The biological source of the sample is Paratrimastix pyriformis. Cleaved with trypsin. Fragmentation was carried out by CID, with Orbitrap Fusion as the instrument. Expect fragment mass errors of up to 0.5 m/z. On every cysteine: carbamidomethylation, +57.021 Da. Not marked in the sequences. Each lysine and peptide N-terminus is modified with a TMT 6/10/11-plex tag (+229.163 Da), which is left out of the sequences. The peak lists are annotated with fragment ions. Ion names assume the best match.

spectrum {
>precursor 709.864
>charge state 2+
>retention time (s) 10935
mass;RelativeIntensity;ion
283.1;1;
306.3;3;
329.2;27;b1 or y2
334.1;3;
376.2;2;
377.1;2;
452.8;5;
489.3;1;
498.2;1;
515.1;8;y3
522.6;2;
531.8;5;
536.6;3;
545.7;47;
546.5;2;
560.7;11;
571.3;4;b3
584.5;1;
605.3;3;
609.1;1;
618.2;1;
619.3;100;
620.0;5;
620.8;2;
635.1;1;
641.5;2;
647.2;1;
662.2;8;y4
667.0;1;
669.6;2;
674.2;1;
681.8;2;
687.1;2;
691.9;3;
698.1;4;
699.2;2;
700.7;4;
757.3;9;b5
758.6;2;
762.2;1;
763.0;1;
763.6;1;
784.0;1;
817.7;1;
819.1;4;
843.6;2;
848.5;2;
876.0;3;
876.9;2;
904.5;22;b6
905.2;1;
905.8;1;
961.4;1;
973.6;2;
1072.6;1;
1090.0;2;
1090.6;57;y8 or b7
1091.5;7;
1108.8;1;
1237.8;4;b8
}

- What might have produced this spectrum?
  VEIGEFWFY
Posterior probability: 99%

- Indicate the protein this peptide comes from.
  FHA domain-containing protein (PAPYR_1221, A0ABQ8UT94), residues 97 to 105.